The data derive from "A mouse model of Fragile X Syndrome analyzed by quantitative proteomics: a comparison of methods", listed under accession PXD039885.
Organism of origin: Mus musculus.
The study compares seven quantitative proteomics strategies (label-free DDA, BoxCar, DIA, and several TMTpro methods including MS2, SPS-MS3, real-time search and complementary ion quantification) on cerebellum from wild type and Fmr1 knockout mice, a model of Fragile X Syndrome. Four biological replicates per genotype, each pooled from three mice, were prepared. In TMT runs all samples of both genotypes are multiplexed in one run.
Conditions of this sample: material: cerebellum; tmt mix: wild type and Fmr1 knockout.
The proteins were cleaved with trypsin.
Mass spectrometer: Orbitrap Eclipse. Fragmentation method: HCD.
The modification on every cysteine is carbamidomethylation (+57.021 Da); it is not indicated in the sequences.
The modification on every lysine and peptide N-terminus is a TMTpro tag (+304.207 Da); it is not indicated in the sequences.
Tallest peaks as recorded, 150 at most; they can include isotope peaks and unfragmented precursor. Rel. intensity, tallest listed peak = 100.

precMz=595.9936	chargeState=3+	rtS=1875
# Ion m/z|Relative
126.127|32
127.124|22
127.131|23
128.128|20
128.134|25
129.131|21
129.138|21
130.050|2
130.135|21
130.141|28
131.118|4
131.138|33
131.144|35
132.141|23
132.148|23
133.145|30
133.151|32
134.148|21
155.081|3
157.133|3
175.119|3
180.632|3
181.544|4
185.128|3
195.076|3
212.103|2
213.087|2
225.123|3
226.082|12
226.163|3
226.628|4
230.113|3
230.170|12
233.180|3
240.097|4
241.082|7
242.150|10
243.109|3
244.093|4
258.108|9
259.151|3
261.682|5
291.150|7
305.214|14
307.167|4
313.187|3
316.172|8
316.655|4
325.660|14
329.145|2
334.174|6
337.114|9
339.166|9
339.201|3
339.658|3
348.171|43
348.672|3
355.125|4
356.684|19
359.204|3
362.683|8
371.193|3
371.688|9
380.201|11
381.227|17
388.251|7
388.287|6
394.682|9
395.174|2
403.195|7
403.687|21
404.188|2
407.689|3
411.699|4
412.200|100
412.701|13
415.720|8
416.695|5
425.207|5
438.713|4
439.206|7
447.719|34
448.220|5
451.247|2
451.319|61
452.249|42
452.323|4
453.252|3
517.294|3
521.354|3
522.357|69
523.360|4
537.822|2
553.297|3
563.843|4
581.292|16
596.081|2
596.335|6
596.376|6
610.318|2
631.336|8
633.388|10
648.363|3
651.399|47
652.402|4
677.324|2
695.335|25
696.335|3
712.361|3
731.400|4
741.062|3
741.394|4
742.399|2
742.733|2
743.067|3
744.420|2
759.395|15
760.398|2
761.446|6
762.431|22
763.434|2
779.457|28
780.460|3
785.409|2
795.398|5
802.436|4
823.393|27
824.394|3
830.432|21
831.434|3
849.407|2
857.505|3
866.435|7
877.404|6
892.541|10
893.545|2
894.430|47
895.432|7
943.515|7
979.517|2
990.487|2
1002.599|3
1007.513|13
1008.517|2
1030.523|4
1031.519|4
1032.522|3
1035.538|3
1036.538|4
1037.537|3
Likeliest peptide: M(ox)ENQALQEAK
Chance of being right: 0.99
Modified residues: oxidation on M1; Calculated mass: 1784.9588 Da; Precursor mass error: +0.1 ppm; Species: Mus musculus; Neutral mass: 1784.959 Da; Order taken from the database: none
Annotation:
reporter ion 126.127
reporter ion 127.124
reporter ion 127.131
reporter ion 128.128
reporter ion 128.134
reporter ion 129.131
reporter ion 129.138
reporter ion 130.135
reporter ion 130.141
reporter ion 131.138
reporter ion 131.144
reporter ion 132.141
reporter ion 132.148
reporter ion 133.145
reporter ion 133.151
reporter ion 134.148
internal AL-CO 157.133
internal AL 185.128
internal EN-H2O 226.082
y1 2+ 226.163
internal QE-CO 230.113
internal QE-H2O 240.097
internal LQ 242.150
internal NQ 243.109
internal EN 244.093
internal QE 258.108
y2 2+ 261.682
cleaved tag 305.214
internal QAL 313.187
internal QEA 329.145
internal LQE 371.193
y4-H2O 2+ 381.227
y1 451.319
b1 452.249
y1 13C 452.323
b1 13C 453.252
b2-CH4SO 517.294
y2 522.357
y2 13C 523.360
a2 553.297
b2 581.292
b3-CH4SO 631.336
y3-H2O 633.388
y3 651.399
y3 13C 652.402
b3-H2O 677.324
b3 695.335
b3 13C 696.335
b4-CH4SO 759.395
b4-CH4SO 13C 760.398
y4-H2O 761.446
y4-NH3 762.431
y4-NH3 13C 763.434
y4 779.457
y4 13C 780.460
a4 795.398
b4 823.393
b4 13C 824.394
b5-CH4SO 830.432
b5-CH4SO 13C 831.434
a5 866.435
b5-NH3 877.404
y5 892.541
y5 13C 893.545
b5 894.430
b5 13C 895.432
b6-CH4SO 943.515
a6 979.517
b6-NH3 990.487
b6 1007.513
b6 13C 1008.517